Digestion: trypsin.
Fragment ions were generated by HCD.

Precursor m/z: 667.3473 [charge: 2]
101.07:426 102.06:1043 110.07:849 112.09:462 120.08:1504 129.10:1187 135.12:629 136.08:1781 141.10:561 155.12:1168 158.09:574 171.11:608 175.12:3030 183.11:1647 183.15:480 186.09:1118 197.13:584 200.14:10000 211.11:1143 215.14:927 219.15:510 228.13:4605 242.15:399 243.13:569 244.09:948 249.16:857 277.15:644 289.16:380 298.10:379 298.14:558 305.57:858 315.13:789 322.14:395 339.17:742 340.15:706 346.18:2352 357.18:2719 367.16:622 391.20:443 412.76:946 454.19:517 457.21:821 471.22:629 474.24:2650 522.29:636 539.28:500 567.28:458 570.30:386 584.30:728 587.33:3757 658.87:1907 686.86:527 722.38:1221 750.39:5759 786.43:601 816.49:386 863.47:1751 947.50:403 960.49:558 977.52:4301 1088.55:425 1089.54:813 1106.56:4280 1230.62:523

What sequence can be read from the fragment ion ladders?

The precursor sits at m/z 667.3473 with charge 2+, so the neutral mass is 1332.680 Da.

Start at 19.018 (water plus a proton) and follow the y series from the C-terminus:
y1 175.12: +156.10 = R
y2 289.16: +114.04 = N
y3 346.18: +57.02 = G
y4 474.24: +128.06 = Q
y5 587.33: +113.09 = L/I
y6 750.39: +163.06 = Y
y7 863.47: +113.08 = L/I
y8 977.52: +114.05 = N
y9 1106.56: +129.04 = E
From the last y ion to the intact peptide (MH+): 227.13 = a mass that would fit A + R, or L/I + N, or Q + V

With a proton (1.007) as the starting point, the b ladder from the N-terminus reads:
b2 228.13: +227.12 = a mass that would fit A + R, or L/I + N, or Q + V
b3 357.18: +129.05 = E
b4 471.22: +114.04 = N
b5 584.30: +113.08 = L/I

These steps get as far as <gap 227.12>ENLYLQGNR, leaving the gaps open. I and L are not distinguished.

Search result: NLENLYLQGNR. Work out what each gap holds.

Gap 227.12 -> NL (227.127)
Its calculated mass is 1332.679 Da, and the precursor gives 1332.680.

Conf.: 99%
Peak identities:
imm Q 101.07
imm E 102.06
imm R-NH3 112.09
imm Y 136.08
y1-NH3 158.09
y1 175.12
int QG 186.09
a2 200.14
b2-NH3 211.11
int LE-CO 215.14
b2 228.13
int LQ 242.15
int LE 243.13
int EN 244.09
int LY-CO 249.16
int LY 277.15
y2 289.16
b3-H2O 339.17
b3-NH3 340.15
y3 346.18
b3 357.18
int NLY 391.20
b4-NH3 454.19
y4-NH3 457.21
b4 471.22
y4 474.24
b5-NH3 567.28
y5-NH3 570.30
b5 584.30
y5 587.33
y6 750.39
y7 863.47
y8-NH3 960.49
y8 977.52
y9-H2O 1088.55
y9-NH3 1089.54
y9 1106.56